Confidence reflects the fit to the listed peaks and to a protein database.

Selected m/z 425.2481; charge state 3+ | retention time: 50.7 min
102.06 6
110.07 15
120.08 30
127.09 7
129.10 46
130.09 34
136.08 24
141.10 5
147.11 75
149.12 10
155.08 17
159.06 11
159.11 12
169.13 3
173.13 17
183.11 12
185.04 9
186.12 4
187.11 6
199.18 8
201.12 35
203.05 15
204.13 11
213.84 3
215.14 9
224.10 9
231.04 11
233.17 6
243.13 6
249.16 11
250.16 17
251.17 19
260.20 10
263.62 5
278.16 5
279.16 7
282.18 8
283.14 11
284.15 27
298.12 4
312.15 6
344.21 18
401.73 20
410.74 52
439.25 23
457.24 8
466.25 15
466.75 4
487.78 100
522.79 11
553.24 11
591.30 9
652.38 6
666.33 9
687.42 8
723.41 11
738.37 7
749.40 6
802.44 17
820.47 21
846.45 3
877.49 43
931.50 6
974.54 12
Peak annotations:
int(PG-CO): 127.09
y1-H2O: 129.10
y1-NH3: 130.09
imm. Y: 136.08
y1: 147.11
int(PG): 155.08
int(SV-CO): 159.11
a2: 173.13
b2-H2O: 183.11
int(SV): 187.11
b2: 201.12
b3-H2O: 282.18
y7^2: 410.74
y8^2: 439.25
y9^2: 487.78
y5: 652.38
y6: 723.41
y7: 820.47
y8: 877.49
y9: 974.54
Peptide call: ISVPGPAVRYSK
P(correct): 99%
PTMs: none | Calculated monoisotopic mass: 1272.7190 Da | Backbone bonds with an ion: 7 of 11 | From protein: Succinyl-CoA:glutarate CoA-transferase (Sugct, Q7TNE1) | Position in protein: 379-390 | Neutral mass: 1272.722 Da | Order taken from the database: I1-S2, V8-S11

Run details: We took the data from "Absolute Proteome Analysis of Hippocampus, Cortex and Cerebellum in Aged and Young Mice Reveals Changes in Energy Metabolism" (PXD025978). Sample species: Mus musculus. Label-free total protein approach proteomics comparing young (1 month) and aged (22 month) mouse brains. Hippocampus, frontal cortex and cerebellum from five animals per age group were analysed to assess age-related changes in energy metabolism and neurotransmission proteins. Recorded for this sample: strain: C57BL/10J; extract: SDS lysate, MED FASP LysC and trypsin digest. For digestion, trypsin was used. Spectra were acquired by HCD fragmentation; the instrument was Q Exactive HF.